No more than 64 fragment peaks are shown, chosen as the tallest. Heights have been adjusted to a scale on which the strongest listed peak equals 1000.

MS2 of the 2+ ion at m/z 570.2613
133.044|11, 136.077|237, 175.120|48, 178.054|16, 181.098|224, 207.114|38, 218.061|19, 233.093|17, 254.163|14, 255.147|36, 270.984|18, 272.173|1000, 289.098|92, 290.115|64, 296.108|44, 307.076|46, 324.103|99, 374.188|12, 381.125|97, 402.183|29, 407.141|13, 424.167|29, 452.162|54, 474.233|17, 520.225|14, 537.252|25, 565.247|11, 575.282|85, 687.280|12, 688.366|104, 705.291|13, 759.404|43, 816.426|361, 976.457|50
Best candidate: YC(+57.02)GALTSDPR (confidence 99%)
Theoretical neutral mass: 1138.5077 Da
Error: +0.3 ppm
Protein: Uncharacterized protein (KsCSTR_32730, Q1Q4L1)
Location: 33-42
Taxon: Kuenenia stuttgartiensis
Neutral mass: 1138.508 Da
Peptide ends: one end was not made by the enzyme
Order not fixed by the main ion series: S7-D8
Ions assigned:
133.044|11 immonium C(cam), 136.077|237 immonium Y, 175.120|48 y1, 178.054|16 ?, 181.098|224 ?, 207.114|38 ?, 218.061|19 int C(+57.02)G, 233.093|17 ?, 254.163|14 y2-H2O, 255.147|36 y2-NH3, 270.984|18 ?, 272.173|1000 y2, 289.098|92 int C(+57.02)GA, 290.115|64 ?, 296.108|44 a2, 307.076|46 ?, 324.103|99 b2, 374.188|12 ?, 381.125|97 b3, 402.183|29 int C(+57.02)GAL, 407.141|13 ?, 424.167|29 a4, 452.162|54 b4, 474.233|17 y4, 520.225|14 ?, 537.252|25 a5, 565.247|11 b5, 575.282|85 y5, 687.280|12 ?, 688.366|104 y6, 705.291|13 ?, 759.404|43 y7, 816.426|361 y8, 976.457|50 y9

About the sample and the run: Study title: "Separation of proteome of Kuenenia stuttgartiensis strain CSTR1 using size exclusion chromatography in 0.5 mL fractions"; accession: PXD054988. Source species: Candidatus Kuenenia stuttgartensis. Recorded for this sample: run type: fraction series; strain: CSTR1; material: cell extract; extract: size exclusion fraction F4 (0.5 mL); fraction: F4. Proteins were proteolysed with trypsin. Which instrument and fragmentation? Orbitrap Fusion and HCD.